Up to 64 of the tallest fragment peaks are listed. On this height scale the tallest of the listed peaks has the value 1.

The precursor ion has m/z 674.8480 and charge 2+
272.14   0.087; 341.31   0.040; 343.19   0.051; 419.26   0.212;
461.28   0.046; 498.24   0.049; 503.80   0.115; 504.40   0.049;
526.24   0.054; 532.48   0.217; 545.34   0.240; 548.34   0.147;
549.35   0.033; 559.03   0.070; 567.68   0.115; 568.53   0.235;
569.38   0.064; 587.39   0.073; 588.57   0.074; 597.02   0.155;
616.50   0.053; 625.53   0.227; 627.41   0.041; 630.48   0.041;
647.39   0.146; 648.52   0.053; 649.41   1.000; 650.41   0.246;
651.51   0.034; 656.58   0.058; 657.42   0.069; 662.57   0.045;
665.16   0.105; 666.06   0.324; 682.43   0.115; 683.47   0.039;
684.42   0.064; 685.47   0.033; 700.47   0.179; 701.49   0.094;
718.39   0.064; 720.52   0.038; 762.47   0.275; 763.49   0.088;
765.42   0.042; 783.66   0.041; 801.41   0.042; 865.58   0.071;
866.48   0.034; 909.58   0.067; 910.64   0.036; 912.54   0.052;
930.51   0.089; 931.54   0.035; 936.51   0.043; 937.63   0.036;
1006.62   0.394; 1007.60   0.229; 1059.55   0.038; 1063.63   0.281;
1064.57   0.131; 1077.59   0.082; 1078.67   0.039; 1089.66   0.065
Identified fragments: y_5 at 649.41, y_8 at 1006.62, prec-H2O++ at 666.06, y_9 at 1063.63, y_6 at 762.47, y_5 M+1 at 650.41, y_8 M+1 at 1007.60, y_11++ at 625.53, y_9++ at 532.48, y_3 at 419.26, b_7 at 700.47, y_10++ at 597.02, y_4 at 548.34, y_9 M+1 at 1064.57, y_8++ at 503.80, b_7-H2O at 682.43, b_7 M+1 at 701.49, b_9 at 930.51, y_6 M+1 at 763.49, y_2 at 272.14, b_10 at 1077.59, b_6 at 587.39, y_7 at 909.58, b_9-H2O at 912.54, b_4 at 343.19, b_8 at 801.41, b_7-H2O M+1 at 683.47, b_10 M+1 at 1078.67, b_10-H2O at 1059.55, y_7 M+1 at 910.64, b_9 M+1 at 931.54, y_4 M+1 at 549.35
Match: VGEGPFITEFPR [near certain, 99%]
Error: -0.6 ppm | Explained intensity: 70% | Bond coverage: 10 of 11 | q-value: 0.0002

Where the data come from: Sample conditions: run type: fraction series; organism: Methanosaeta and Candidatus Velamenicoccus archaeovorus (enrichment culture); material: cells; medium: methanogenic medium with limonene as carbon source; extract: 10 000 S pellet (10kS cells); fraction: gel slice 02. Proteolysis: trypsin. Which instrument and fragmentation? LTQ Orbitrap Velos and CID. Fragment masses are of low resolution, good to about 0.5 m/z.